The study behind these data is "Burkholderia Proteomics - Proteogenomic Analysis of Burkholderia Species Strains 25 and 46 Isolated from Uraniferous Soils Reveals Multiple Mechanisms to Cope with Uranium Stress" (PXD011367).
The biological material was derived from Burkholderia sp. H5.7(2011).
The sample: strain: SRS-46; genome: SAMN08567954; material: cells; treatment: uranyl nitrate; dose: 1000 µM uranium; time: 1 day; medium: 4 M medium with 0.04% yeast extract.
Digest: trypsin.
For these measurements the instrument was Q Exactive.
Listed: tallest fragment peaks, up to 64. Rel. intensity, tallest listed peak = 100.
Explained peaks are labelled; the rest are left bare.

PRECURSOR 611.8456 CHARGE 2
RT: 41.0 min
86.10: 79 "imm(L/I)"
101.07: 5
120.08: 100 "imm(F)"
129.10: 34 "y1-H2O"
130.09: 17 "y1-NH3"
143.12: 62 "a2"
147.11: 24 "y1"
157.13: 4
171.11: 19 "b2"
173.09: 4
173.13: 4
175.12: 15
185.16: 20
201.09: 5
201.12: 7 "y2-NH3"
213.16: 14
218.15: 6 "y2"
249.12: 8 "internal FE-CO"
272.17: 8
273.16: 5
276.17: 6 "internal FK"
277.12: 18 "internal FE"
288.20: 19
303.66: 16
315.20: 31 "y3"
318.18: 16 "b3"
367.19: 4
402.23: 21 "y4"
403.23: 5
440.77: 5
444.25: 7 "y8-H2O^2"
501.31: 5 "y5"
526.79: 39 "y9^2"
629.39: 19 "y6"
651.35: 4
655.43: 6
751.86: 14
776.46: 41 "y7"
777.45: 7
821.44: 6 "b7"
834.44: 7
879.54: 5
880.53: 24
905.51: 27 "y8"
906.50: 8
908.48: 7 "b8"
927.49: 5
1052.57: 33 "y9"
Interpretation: GLFEFKVSPAK, probability 99%
Modifications: none | Elemental formula: C59H91N13O15 | Precursor error: +0.7 ppm | Intensity explained: 75% | Observed mass: 1221.677 Da | Order not fixed by the main ion series: G1-L2